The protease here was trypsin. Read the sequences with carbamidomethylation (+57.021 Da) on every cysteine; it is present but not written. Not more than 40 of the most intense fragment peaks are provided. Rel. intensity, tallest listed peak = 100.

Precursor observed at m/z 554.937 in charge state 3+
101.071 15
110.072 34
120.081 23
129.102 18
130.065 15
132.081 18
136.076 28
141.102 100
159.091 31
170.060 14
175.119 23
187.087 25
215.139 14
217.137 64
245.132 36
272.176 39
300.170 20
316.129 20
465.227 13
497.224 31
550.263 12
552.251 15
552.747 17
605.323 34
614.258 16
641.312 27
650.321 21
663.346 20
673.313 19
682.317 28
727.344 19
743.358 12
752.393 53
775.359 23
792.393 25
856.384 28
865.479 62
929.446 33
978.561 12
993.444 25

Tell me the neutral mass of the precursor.
1661.789 Da, where the mass equals 3 times (m/z − 1.00728).

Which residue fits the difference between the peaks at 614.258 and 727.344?
Taking the difference yields 113.086, in agreement with leucine or isoleucine (L/I), residue mass 113.084.

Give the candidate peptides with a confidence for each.
LWELQHEIEM[Oxidation]YR - high

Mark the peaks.
imm(Q) (101.071); imm(H) (110.072); imm(Y) (136.076); imm(W) (159.091); y1 (175.119); a2 (272.176); b2 (300.170); y7-CH4SO++ (465.227); y7++ (497.224); y4-CH4SO (550.263); y8-H2O++ (552.251); y8-H2O++ M+1 (552.747); y4 (614.258); y10-CH4SO++ (650.321); y5-CH4SO (663.346); y10-H2O++ (673.313); y10++ (682.317); y5 (727.344); y11-CH4SO++ (743.358); y11++ (775.359); y6-CH4SO (792.393); y6 (856.384); y7-CH4SO (929.446); y7 (993.444)

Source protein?
Fatty-acid amide hydrolase 1 (Faah, O08914), residues 444 to 455.

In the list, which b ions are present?
b2.

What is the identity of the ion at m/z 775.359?
Peak m/z 775.359 -> y11++: the last 11 residues (WELQHEIEMYR), charge 2+.

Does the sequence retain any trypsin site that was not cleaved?
None.